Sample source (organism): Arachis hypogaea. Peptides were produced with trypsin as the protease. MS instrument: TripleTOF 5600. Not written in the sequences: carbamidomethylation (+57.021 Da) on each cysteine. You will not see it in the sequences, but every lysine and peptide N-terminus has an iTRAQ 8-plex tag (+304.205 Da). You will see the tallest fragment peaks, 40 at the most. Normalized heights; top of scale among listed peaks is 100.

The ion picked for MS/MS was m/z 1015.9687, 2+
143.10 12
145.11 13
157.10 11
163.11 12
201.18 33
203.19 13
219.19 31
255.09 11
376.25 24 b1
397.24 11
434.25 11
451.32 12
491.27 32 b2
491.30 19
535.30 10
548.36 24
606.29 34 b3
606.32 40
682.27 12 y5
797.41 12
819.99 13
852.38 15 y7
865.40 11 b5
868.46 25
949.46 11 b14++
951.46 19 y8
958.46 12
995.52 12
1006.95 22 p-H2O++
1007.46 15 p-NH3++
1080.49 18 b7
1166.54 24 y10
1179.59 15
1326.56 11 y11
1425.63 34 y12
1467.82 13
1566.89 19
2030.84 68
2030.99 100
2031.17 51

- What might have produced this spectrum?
  * ADDVCSQVGLCTMRD: 0.99

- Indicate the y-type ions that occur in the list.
  y5, y7, y8, y10, y11 and y12.

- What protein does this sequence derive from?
  Aspartic proteinase (Ahy_B09g096232, A0A444XJA2), residues 342 to 356; the same sequence is also encoded elsewhere (other genes: 1).

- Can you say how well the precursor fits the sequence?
  A theoretical m/z of 1015.9660 puts the error at +2.7 ppm.